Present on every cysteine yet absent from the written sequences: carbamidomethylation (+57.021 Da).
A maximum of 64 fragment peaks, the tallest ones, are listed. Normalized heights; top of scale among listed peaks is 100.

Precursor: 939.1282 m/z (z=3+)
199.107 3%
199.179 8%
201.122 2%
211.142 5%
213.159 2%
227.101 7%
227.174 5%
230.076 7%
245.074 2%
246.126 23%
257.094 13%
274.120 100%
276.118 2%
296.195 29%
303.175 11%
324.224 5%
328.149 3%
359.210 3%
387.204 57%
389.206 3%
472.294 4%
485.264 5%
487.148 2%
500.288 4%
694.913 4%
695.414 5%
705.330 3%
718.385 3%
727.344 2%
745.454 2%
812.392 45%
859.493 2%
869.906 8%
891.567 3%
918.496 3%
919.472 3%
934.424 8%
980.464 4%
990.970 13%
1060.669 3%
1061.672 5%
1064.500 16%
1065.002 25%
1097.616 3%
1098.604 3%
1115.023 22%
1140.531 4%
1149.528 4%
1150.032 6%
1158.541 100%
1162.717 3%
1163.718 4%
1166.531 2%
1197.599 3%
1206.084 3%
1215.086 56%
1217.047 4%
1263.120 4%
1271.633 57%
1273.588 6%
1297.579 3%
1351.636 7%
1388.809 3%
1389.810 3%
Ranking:
#1 LCLISTFLEDGIRMWFQWSEQR (almost certain, 99%)
Modifications: only the fixed ones
Formula: C128H191N33O35S2
Calculated mass: 2814.3622 Da
Mass error: +0.2 ppm
Share of listed intensity explained: 79%
Bonds covered: 16 of 21
Source protein: Surfeit locus protein 4 (SURF4, O15260)
Protein positions: 31-52
Order not fixed by the main ion series: G11-I12, F16-Q17, W18-E20, Q21-R22
Fragment assignments:
199.107 3% none
199.179 8% int. LI-CO
201.122 2% int. IS
211.142 5% none
213.159 2% none
227.101 7% none
227.174 5% int. LI
230.076 7% none
245.074 2% int. ED
246.126 23% a2
257.094 13% none
274.120 100% b2
276.118 2% none
296.195 29% none
303.175 11% y2
324.224 5% none
328.149 3% none
359.210 3% a3
387.204 57% b3
389.206 3% none
472.294 4% a4
485.264 5% none
487.148 2% none
500.288 4% b4
694.913 4% none
695.414 5% none
705.330 3% y5
718.385 3% none
727.344 2% y10 2+
745.454 2% none
812.392 45% y12 2+
859.493 2% none
869.906 8% y13 2+
891.567 3% none
918.496 3% none
919.472 3% none
934.424 8% y14 2+
980.464 4% y7
990.970 13% y15 2+
1060.669 3% none
1061.672 5% none
1064.500 16% y16 2+
1065.002 25% y16 2+ 13C
1097.616 3% none
1098.604 3% none
1115.023 22% y17 2+
1140.531 4% b18-NH3 2+
1149.528 4% none
1150.032 6% y18-NH3 2+
1158.541 100% y18 2+
1162.717 3% none
1163.718 4% none
1166.531 2% y8
1197.599 3% none
1206.084 3% y19-H2O 2+
1215.086 56% y19 2+
1217.047 4% none
1263.120 4% y20-NH3 2+
1271.633 57% y20 2+
1273.588 6% none
1297.579 3% y9
1351.636 7% y21 2+
1388.809 3% none
1389.810 3% none

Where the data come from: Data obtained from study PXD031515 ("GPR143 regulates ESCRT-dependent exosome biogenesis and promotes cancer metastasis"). Sample organism: Homo sapiens. Acquisition was done on Q Exactive.